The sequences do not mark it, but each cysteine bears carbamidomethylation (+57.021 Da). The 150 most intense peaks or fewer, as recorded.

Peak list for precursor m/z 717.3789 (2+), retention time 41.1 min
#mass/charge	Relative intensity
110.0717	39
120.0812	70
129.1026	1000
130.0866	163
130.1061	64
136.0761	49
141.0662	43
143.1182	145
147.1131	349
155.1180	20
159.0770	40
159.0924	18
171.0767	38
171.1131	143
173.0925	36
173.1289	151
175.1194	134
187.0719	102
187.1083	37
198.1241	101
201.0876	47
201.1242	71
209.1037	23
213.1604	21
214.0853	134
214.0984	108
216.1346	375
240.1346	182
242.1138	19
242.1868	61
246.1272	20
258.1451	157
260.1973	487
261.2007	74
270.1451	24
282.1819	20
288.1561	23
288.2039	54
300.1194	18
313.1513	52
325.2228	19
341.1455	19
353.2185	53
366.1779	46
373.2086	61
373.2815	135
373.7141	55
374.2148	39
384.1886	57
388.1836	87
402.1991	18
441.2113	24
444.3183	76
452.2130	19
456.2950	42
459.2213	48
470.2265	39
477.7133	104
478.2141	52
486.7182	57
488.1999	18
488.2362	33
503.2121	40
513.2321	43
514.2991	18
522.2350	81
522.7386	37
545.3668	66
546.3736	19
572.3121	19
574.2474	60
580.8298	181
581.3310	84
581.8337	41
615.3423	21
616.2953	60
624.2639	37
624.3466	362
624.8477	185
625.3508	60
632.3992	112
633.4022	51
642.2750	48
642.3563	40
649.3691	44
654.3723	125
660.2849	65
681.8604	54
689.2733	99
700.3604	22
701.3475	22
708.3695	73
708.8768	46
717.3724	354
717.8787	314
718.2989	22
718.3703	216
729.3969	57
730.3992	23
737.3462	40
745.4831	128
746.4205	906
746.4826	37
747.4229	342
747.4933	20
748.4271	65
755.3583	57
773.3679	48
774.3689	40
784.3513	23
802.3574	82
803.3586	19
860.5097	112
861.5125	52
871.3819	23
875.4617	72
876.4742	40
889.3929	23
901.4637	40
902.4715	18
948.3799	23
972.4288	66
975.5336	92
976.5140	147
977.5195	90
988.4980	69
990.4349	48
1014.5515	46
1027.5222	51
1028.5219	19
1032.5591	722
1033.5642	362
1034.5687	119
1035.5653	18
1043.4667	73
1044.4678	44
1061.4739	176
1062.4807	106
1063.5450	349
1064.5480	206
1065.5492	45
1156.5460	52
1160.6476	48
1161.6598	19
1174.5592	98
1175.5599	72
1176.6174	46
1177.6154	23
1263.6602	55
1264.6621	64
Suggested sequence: ADSKGDDLSTAILK
Confidence: 0.99
Close rivals: n/a
Molecular formula: C60H104N16O24
Calculated monoisotopic mass: 1432.7409 Da
Precursor mass error: +1.6 ppm
Explained intensity: 55%
Cleavages seen: 13 of 13
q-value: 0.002
Source protein: Transitional endoplasmic reticulum ATPase (VCP, P55072)
Protein positions: 5-18
Species: Homo sapiens
Neutral mass: 1432.743 Da
Peptide ends: one end was not made by the enzyme
Labelled peaks: y1-H2O 129.10, y10 1032.56, y2 260.20, int(SK) 216.13, y12²⁺ 624.35, y10+i 1033.56, y1 147.11, y12²⁺+i 624.85, y11²⁺ 580.83, b11 1061.47, y1-NH3 130.09, int(LS-CO) 173.13, y3 373.28, y7 745.48, y10+2i 1034.57, y8 860.51, y6 632.40, b11+i 1062.48, b2 187.07, int(SK-H2O) 198.12, b7 689.27, b12 1174.56, y9 975.53, int(DSKG) 388.18, y11²⁺+i 581.33, b8 802.36, b11-H2O²⁺ 522.24, y4 444.32, y2+i 261.20, precursor-H2O²⁺ 708.37, b11-H2O 1043.47, b12+i 1175.56, int(LS) 201.12, b10-H2O 972.43, y5 545.37, y1-H2O+i 130.11, y2-H2O 242.19, int(LSTA) 373.21, y12²⁺+2i 625.35, b6 574.25, b4-H2O 384.19, b10-H2O²⁺ 486.72, y13²⁺ 681.86, b12-H2O 1156.55, y8+i 861.51, y6+i 633.40, b5 459.22, y11 1160.65, b10 990.43, precursor-H2O²⁺+i 708.88, y10-H2O 1014.55, b11-H2O+i 1044.47, y11²⁺+2i 581.83, a2 159.08, a8 774.37, y7+i 746.48, b11-H2O²⁺+i 522.74, int(TA) 173.09, b5-H2O 441.21, b8-H2O 784.35, b9 889.39, b9-H2O 871.38, y12-H2O²⁺ 615.34, y11+i 1161.66, y11-NH3²⁺ 572.31, b8+i 803.36, y5+i 546.37, b4 402.20, y10+3i 1035.57

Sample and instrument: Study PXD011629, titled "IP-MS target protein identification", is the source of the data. Antibody cross-linked to CNBr-activated Sepharose 4B, pull-down from membrane or nuclear extracts; target band excised from Coomassie-stained SDS-PAGE, in-gel digested; LC-MS/MS on Q Exactive or LTQ Orbitrap Velos. Recorded for this sample: material: SDS-PAGE gel band of immunoprecipitate; treatment: immunoprecipitation with monoclonal antibody; extract: antibody pull-down, in-gel digest. The peptides come from proteins digested with trypsin. Tandem mass spectra were obtained by HCD.